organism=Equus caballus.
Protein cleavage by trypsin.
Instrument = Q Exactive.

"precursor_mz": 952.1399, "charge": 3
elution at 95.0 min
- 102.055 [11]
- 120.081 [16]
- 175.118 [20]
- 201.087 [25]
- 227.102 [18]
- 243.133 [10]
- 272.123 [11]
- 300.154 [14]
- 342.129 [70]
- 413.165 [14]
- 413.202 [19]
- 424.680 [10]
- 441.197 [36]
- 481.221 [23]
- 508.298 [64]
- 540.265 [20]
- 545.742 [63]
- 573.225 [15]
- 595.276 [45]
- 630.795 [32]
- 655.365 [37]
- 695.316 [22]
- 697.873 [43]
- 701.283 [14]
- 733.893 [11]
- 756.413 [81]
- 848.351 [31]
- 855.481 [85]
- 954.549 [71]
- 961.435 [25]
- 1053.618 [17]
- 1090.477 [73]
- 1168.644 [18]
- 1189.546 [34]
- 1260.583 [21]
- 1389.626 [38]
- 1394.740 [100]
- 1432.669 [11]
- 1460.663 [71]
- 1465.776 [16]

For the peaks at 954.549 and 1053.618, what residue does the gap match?
The residue mass of valine (V) is 99.068, which matches the gap of 99.069.

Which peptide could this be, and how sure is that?
REGDDQFLEVAEAPEDVVVTFPVHR
Conf.: very high, 99%

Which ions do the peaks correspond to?
- Imm-E, 102.055
- Imm-F, 120.081
- y1+, 175.118
- internal AE, 201.087
- internal PE, 227.102
- internal LE, 243.133
- internal AEA, 272.123
- internal EVA, 300.154
- internal PED, 342.129
- internal APED, 413.165
- b7++, 424.680
- internal PEDV, 441.197
- b8++, 481.221
- y4+, 508.298
- internal PEDVV, 540.265
- b9++, 545.742
- b5+, 573.225
- b10++, 595.276
- b11++, 630.795
- y5+, 655.365
- b12++, 695.316
- y12++, 697.873
- b6+, 701.283
- y6+, 756.413
- b7+, 848.351
- y7+, 855.481
- y8+, 954.549
- b8+, 961.435
- y9+, 1053.618
- b9+, 1090.477
- y10+, 1168.644
- b10+, 1189.546
- b11+, 1260.583
- b12+, 1389.626
- y12+, 1394.740
- a13+, 1432.669
- b13+, 1460.663
- y13+, 1465.776

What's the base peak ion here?
m/z 1394.740 is labelled y12+, which refers to the last 12 residues (PEDVVVTFPVHR), charge 1+.

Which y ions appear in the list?
y1, y4, y5, y6, y7, y8, y9, y10, y12 and y13.

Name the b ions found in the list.
b5, b6, b7, b8, b9, b10, b11, b12 and b13.

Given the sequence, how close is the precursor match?
Theory gives m/z 952.1384; the error is then +1.6 ppm.